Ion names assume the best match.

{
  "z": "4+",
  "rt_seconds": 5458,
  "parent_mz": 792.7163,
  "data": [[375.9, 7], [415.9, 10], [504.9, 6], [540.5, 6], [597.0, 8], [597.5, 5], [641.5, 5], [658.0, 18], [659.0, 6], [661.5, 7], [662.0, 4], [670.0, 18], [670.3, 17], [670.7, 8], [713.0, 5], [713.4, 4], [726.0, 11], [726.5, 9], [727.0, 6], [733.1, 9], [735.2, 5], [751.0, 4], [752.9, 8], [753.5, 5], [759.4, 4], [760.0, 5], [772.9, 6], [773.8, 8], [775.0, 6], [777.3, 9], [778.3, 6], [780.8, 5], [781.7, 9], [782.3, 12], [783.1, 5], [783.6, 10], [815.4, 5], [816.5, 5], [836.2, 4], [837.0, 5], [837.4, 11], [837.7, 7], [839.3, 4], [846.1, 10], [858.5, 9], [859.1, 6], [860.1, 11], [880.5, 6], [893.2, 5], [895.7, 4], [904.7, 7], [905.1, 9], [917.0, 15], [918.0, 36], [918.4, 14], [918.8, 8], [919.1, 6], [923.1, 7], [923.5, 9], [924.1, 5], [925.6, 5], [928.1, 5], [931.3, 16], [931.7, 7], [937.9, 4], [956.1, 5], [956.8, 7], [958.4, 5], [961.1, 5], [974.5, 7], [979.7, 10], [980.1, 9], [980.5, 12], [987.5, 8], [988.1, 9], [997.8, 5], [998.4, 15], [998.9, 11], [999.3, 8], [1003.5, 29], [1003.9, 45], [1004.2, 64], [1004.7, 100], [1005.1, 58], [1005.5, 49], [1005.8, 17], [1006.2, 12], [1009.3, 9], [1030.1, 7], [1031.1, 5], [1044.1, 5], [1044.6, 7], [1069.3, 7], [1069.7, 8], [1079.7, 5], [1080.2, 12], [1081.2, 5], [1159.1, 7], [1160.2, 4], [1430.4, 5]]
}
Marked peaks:
y(8)^2	726.5
y(9)^2 +K[+229.1629]	905.1
y(11)^2 +SL	1004.7
y(12)^2 +E	1069.7
y(17)^3	918.4
b(11)^2	859.1
b(12)^2 +E	923.5
b(13)^2 +E	988.1
b(14)^2 +L	1044.6
b(15)^2 +A	1080.2
Top hit: [+229.1629]-ADLEMQIESLK[+229.1629]EELAYLK[+229.1629]K[+229.1629] 0.99
PTMs: a TMT 6/10/11-plex tag on the N-terminus, a TMT 6/10/11-plex tag on K11, a TMT 6/10/11-plex tag on K18 and a TMT 6/10/11-plex tag on K19 | Formula: C132[13C]16H247N27[15N]4O41S | Calculated mass: 3166.8335 Da | Bonds covered: 9 of 18 | From protein: Keratin, type I cytoskeletal 14 (KRT14, P02533) | Position in protein: 233-251 | Protein's organism: Homo sapiens | Precursor neutral mass: 3166.836 Da | Residues the ladder does not order: A1-D2, L3-I7, S9-L10, Y16-K19

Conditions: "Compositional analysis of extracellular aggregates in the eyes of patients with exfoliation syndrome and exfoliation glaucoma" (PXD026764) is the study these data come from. Organism of origin: Homo sapiens. Conditions of this sample: material: lens capsule; fraction: 40% acetonitrile elution step. The enzyme used for digestion was trypsin. The mass spectrometer used was Orbitrap Fusion, with CID as the fragmentation method. Fragment masses are of low resolution, good to about 0.5 m/z.